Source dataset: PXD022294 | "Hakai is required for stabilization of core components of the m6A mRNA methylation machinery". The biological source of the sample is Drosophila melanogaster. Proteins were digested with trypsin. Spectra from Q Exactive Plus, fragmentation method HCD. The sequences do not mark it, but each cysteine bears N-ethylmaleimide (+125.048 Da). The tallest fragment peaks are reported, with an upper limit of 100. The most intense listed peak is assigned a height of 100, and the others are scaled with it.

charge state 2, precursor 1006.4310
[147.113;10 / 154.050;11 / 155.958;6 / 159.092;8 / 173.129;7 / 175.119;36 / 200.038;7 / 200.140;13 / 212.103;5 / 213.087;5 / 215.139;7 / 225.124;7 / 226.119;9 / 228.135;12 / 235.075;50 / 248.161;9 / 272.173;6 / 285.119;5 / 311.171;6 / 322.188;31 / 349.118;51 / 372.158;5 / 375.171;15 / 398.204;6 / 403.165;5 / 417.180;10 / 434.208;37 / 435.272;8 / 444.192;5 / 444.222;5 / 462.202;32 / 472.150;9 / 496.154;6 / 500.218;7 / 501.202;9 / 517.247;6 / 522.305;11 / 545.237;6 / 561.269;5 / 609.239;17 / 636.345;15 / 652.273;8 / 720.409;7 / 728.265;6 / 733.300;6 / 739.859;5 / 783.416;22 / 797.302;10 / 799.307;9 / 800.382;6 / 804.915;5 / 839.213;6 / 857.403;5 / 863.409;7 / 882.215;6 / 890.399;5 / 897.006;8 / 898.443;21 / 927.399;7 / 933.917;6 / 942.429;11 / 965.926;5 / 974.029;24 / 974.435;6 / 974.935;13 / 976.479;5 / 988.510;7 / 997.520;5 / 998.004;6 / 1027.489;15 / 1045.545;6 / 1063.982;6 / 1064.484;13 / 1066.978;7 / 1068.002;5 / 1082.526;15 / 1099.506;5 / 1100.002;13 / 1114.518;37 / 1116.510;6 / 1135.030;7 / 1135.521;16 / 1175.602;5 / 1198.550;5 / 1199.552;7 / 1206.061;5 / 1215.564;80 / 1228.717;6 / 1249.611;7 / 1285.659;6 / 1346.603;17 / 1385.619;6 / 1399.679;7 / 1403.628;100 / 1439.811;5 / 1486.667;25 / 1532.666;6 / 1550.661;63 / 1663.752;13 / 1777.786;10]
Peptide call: SM[+15.9949]NIM[+15.9949]GMTSEDFNSIFR (0.99)
Molecular formula: C83H130N22O30S3 | Calculated mass: 2010.8485 Da | Intensity explained: 63% | Cleavages seen: 15 of 16 | Neutral mass: 2010.847 Da | Order not shown by the fragments: S1-M2
Assignments:
y1 175.119
NI-CO internal 200.140
NI internal 228.135
b2 235.075
b3-CH4SO 285.119
y2 322.188
b3 349.118
M[+15.9949]NI internal 375.171
b4-CH4SO 398.204
a4 434.208
y3 435.272
b4-H2O 444.192
b4 462.202
y4 522.305
b5-CH4SO 545.237
b5 609.239
y5 636.345
b7-CH4SO 733.300
y6 783.416
b7 797.302
y7 898.443
precursor-CH4SO++ 974.435
precursor-CH4SO++ iso1 974.935
y8 1027.489
y9 1114.518
y10-NH3 1198.550
y10-NH3 iso1 1199.552
y10 1215.564
y11 1346.603
y12-H2O 1385.619
y12 1403.628
y13-CH4SO 1486.667
y13-H2O 1532.666
y13 1550.661
y14 1663.752
y15 1777.786